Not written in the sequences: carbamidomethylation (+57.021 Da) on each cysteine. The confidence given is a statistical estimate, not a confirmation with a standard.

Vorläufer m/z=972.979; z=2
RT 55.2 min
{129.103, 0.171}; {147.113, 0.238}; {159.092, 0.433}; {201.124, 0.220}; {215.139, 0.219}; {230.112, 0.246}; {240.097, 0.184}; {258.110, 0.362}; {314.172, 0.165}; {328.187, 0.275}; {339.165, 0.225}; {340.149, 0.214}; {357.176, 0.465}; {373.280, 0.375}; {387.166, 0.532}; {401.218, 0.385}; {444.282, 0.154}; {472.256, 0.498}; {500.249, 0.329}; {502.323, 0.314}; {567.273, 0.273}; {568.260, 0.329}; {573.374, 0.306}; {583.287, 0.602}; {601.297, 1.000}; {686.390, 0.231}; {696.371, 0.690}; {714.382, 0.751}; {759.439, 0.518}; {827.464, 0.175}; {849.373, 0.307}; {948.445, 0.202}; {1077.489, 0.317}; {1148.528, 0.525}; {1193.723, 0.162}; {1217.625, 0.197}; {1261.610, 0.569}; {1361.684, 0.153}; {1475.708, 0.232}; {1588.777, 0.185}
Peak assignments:
  147.11 y1
  849.37 y7
  948.45 y8
  1077.49 y9
  1148.53 y10
  1261.61 y11
  1475.71 y13
  1588.78 y14
  258.11 b2
  357.18 b3
  129.10 y1-H2O
  240.10 b2-H2O
  339.17 b3-H2O
  340.15 b3-NH3
  567.27 b5-H2O
  568.26 b5-NH3
  230.11 a2
  314.17 LAE internal
  328.19 VLD internal
Possible identities:
1) QEVLDVLAEVCQEDAVK | firm, 99%
Mods: only the fixed ones | Molecular formula: C82H137N21O31S | Matched intensity: 40% | Cleavages seen: 9 of 16 | Residues whose order the peaks leave open: Q1-E2, D5-V6, C11-V16

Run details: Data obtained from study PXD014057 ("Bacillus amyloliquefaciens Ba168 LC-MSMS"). Derived from Bacillus amyloliquefaciens. Sample details: strain: Ba168 (CGMCC 6462); material: culture supernatant proteins; medium: inorganic nitrogen medium (glucose, ammonium sulfate); time: 72 h; extract: ammonium sulfate precipitate, tryptic digest. Proteolysis: trypsin. The measurements were made on Q Exactive.